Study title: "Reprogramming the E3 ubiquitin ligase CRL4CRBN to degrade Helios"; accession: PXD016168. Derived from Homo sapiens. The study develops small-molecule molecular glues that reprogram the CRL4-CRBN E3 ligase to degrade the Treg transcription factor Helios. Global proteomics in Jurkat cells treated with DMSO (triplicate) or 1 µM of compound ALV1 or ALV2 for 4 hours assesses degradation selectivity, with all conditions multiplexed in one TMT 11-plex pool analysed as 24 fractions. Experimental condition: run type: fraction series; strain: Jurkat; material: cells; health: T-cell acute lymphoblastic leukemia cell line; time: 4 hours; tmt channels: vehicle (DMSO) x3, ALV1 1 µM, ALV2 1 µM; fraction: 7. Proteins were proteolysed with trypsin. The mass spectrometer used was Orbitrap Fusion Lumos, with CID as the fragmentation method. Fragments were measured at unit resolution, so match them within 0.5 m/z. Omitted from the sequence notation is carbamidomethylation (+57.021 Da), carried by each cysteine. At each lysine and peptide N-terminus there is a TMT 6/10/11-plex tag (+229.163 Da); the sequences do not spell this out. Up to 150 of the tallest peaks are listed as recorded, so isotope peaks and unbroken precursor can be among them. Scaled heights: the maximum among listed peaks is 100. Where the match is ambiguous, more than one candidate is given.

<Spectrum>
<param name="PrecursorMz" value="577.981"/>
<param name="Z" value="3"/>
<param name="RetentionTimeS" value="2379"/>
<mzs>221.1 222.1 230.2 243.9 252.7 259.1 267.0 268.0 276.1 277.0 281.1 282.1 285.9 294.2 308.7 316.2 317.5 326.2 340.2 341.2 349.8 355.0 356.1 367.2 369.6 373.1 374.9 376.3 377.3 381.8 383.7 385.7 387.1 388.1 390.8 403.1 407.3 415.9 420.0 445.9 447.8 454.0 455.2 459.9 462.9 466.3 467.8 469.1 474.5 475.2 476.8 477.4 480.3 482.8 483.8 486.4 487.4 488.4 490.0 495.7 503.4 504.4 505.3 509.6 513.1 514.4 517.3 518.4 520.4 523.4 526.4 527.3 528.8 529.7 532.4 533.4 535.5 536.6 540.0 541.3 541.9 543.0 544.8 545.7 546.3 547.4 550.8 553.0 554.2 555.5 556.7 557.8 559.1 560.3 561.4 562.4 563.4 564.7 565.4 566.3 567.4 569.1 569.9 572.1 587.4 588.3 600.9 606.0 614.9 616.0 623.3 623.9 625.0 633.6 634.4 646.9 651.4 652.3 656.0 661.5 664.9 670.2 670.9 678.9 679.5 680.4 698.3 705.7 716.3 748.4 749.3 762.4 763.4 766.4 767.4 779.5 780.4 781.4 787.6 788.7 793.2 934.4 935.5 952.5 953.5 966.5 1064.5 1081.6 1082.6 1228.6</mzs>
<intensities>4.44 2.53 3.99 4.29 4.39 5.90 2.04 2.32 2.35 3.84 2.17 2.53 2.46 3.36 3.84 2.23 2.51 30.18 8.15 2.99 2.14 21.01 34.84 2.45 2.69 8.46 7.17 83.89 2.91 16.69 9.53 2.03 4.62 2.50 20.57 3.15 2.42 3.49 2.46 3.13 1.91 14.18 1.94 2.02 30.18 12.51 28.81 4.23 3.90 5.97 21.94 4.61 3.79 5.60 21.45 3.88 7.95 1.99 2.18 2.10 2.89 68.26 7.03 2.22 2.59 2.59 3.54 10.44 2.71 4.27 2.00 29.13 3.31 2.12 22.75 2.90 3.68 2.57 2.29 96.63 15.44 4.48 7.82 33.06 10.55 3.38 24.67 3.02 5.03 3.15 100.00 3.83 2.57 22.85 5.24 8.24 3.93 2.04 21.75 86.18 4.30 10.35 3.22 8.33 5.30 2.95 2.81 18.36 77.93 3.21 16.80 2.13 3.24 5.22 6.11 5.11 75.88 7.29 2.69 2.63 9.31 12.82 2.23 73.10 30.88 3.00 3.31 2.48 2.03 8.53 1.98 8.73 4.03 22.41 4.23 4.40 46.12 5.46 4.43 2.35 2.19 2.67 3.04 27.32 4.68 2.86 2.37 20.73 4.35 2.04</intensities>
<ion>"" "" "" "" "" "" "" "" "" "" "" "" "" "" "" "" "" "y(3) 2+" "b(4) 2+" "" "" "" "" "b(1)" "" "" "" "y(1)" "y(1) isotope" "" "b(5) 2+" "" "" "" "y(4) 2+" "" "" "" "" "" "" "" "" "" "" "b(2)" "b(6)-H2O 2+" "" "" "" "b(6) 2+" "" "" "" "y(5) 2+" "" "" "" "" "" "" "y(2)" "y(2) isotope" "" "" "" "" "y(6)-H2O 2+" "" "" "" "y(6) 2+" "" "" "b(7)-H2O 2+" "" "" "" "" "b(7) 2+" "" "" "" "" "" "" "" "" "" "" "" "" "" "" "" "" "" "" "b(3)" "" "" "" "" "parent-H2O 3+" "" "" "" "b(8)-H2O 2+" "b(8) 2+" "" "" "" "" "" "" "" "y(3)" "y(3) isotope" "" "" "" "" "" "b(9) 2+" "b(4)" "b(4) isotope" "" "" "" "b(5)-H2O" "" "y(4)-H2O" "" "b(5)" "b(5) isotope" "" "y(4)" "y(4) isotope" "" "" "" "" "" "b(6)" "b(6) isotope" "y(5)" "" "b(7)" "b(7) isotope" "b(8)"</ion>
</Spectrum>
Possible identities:
* HVVNSWEM[+15.9949]QK [99%]
Modifications: oxidation on M8
Elemental formula: C71[13C]8H124N18[15N]2O21S
Intensity explained: 55%
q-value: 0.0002
Measured neutral mass: 1730.921 Da